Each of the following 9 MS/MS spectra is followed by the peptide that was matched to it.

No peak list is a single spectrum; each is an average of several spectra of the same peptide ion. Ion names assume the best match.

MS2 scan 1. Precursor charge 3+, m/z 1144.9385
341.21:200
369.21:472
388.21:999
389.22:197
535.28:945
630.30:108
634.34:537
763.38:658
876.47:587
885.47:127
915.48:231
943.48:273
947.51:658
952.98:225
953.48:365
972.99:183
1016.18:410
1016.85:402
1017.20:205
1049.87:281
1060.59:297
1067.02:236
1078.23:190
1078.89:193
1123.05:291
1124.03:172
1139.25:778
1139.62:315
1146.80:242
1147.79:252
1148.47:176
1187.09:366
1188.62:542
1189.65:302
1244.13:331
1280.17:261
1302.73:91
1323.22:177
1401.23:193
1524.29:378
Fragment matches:
y4: 388.21
y5: 535.28
y6: 634.34
y7: 763.38
y8: 876.47
y9: 947.51
y10: 1060.59
y11: 1188.62
y17^2: 915.48
y31^3: 1078.23
b22^2: 1123.05
b23^2: 1187.09
b4-18: 369.21
b19-18^2: 943.48
p-17^3: 1139.25
y4 isotope: 389.22
Suggested sequence: SLSVPVDSVALHDPSVNSVNNLQLALEVFPSGK (0.90)
Chemical formula: C152H246N40O50
Share of listed intensity explained: 58%

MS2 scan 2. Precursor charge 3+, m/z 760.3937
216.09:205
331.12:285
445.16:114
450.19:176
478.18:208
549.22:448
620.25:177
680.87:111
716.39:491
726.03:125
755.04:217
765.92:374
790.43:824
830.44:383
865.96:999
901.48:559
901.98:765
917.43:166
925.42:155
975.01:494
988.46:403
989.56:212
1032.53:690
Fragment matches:
y8: 790.43
y10: 989.56
y14^2: 680.87
y15^2: 716.39
y16^2: 765.92
y17^2: 830.44
y18^2: 865.96
y19^2: 901.48
y20^2: 975.01
y21^2: 1032.53
b2: 216.09
b3: 331.12
b4: 478.18
b5: 549.22
b6: 620.25
a4: 450.19
y19^2 isotope: 901.98
Suggested sequence: SQDFAAEVAAQTAAKPPPSAPPK (0.90)
Chemical formula: C101H159N27O33
Share of listed intensity explained: 86%

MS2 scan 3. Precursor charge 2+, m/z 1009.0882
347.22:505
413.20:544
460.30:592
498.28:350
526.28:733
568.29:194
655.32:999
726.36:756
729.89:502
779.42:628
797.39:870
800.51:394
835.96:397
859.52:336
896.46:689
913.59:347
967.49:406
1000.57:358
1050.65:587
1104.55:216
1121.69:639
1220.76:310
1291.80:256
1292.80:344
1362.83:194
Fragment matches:
y3: 347.22
y4: 460.30
y7: 800.51
y8: 913.59
y9: 1050.65
y10: 1121.69
y11: 1220.76
y12: 1291.80
y13: 1362.83
y16^2: 859.52
b4: 413.20
b5: 526.28
b6: 655.32
b7: 726.36
b8: 797.39
b9: 896.46
b10: 967.49
b11: 1104.55
b14^2: 729.89
b15^2: 779.42
b16^2: 835.96
a5: 498.28
p-17^2: 1000.57
int. PDLLE: 568.29
y12 isotope: 1292.80
Suggested sequence: SPDLLEAAVAHIQLVIVTK (0.85); alternatively PSDLLEAAVAHIQLVIVTK (0.15)
Two adjacent residues could be the other way round.
Chemical formula: C92H157N23O27
Share of listed intensity explained: 100%

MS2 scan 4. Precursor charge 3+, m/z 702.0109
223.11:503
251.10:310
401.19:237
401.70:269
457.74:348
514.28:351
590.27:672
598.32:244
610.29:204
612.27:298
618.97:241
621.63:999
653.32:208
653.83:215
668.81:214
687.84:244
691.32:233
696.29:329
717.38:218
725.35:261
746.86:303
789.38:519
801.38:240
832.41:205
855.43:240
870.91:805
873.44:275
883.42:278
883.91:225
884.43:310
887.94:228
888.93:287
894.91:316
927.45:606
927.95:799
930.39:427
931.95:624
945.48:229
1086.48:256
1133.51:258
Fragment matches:
y5: 696.29
y7: 930.39
y9: 1086.48
y10^2: 612.27
y11^2: 668.81
y12^2: 725.35
y13^2: 789.38
y14^2: 870.91
y15^2: 927.45
b2: 251.10
a2: 223.11
y15^2 isotope: 927.95
Suggested sequence: SYLYQILHGVAYC[Carbamidomethyl]HSHR (0.99)
Chemical formula: C95H138N28O25S
Share of listed intensity explained: 38%
Protein match: Cell division control protein 2 homolog (CDC2, P23111)
Residues: 106-122
Protein's organism: Zea mays

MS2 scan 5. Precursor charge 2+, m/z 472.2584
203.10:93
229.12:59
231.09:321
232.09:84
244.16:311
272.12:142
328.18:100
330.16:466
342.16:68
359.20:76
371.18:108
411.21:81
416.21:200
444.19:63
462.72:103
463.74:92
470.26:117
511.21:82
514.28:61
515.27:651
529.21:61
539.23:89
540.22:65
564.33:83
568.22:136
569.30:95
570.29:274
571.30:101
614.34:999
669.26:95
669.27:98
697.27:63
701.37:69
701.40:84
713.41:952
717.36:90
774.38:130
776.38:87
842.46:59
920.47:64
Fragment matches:
y2: 244.16
y3: 359.20
y4: 416.21
y5: 515.27
y6: 614.34
y7: 713.41
y8: 842.46
b2: 231.09
b3: 330.16
y3-17: 342.16
b4-18: 411.21
a2: 203.10
p-17^2: 463.74
int. VGD: 272.12
int. EVV: 328.18
int. VVGD: 371.18
b2 isotope: 232.09
Suggested sequence: TEVVVGDPK (0.99)
Chemical formula: C41H70N10O15
Share of listed intensity explained: 69%

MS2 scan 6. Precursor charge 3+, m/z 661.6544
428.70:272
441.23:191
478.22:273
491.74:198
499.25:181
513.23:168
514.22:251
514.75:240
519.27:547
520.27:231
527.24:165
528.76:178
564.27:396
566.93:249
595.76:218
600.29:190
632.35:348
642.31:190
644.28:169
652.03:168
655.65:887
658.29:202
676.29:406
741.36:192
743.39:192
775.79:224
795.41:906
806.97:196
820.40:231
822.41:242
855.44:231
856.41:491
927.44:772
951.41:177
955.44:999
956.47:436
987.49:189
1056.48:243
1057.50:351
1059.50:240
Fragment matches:
y5: 519.27
y6: 632.35
y7: 795.41
y8: 955.44
y8^2: 478.22
y9: 1056.48
y9^2: 528.76
y10^2: 564.27
b5: 441.23
b8: 642.31
b9: 741.36
b10: 856.41
b10^2: 428.70
b11: 927.44
b12^2: 514.75
b14^2: 676.29
p-18^3: 655.65
int. PGSGVD: 513.23
y5 isotope: 520.27
Suggested sequence: SGAKPGSGVDATC[Carbamidomethyl]YISDLGK (0.99)
Chemical formula: C83H135N23O31S
Share of listed intensity explained: 63%

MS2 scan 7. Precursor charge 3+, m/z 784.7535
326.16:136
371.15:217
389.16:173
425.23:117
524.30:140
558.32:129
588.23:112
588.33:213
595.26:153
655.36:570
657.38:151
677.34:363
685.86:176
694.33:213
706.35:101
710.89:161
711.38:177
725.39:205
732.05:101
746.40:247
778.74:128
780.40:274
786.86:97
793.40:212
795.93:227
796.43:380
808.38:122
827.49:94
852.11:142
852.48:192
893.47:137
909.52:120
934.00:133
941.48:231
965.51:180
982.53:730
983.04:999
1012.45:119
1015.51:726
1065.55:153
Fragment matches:
y6: 588.33
y7: 725.39
y8: 796.43
y9: 909.52
y13^2: 710.89
y14^2: 746.40
y15^2: 795.93
y16^2: 852.48
y17^2: 934.00
y18^2: 982.53
y20^3: 732.05
b4: 389.16
b4-18: 371.15
p-18^3: 778.74
y13^2 isotope: 711.38
y18^2 isotope: 983.04
Suggested sequence: SATEPYIVAHNFLLAHATAVAR (0.90)
Chemical formula: C107H166N30O30
Share of listed intensity explained: 48%

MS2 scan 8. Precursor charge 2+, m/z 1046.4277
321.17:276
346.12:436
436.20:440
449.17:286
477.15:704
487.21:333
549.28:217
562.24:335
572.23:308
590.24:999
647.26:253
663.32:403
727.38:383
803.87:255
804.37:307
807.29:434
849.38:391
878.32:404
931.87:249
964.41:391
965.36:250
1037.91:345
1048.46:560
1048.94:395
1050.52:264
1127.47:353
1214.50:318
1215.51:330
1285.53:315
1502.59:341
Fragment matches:
y3: 321.17
y4: 436.20
y5: 549.28
y6: 663.32
y8: 849.38
y9: 964.41
y10: 1127.47
y11: 1214.50
y12: 1285.53
y14: 1502.59
b3: 346.12
b4: 477.15
b5: 590.24
b6: 647.26
b7: 807.29
b8: 878.32
b9: 965.36
b5-18: 572.23
a4: 449.17
a5: 562.24
p-17^2: 1037.91
y11 isotope: 1215.51
Suggested sequence: TEDMIGC[Carbamidomethyl]ASYDGENIDSSK (0.99)
Chemical formula: C83H130N22O37S2
Share of listed intensity explained: 76%

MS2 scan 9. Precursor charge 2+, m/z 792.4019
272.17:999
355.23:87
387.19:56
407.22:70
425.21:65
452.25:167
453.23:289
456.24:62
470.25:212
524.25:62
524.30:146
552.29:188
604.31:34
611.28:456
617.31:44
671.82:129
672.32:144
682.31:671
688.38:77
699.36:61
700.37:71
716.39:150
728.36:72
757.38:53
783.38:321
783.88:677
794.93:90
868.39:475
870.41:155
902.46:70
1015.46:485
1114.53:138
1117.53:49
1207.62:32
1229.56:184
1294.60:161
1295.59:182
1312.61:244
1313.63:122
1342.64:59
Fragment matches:
y2: 272.17
y3: 387.19
y4: 524.25
y5: 611.28
y6: 682.31
y7: 868.39
y8: 1015.46
y9: 1114.53
y10: 1229.56
y11: 1342.64
y11^2: 671.82
y12^2: 728.36
b3: 355.23
b4: 470.25
b6: 716.39
b7: 902.46
b11: 1312.61
b4-18: 452.25
b4-17: 453.23
b5-17: 552.29
b6-17: 699.36
b11-18: 1294.60
b11-17: 1295.59
p-18^2: 783.38
p-17^2: 783.88
y11^2 isotope: 672.32
b11 isotope: 1313.63
Suggested sequence: QLLDVFWASHDPR (0.99)
Chemical formula: C73H106N20O20
Share of listed intensity explained: 88%

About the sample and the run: In terms of species, the sample is from Zea mays. Fragmentation used: CID.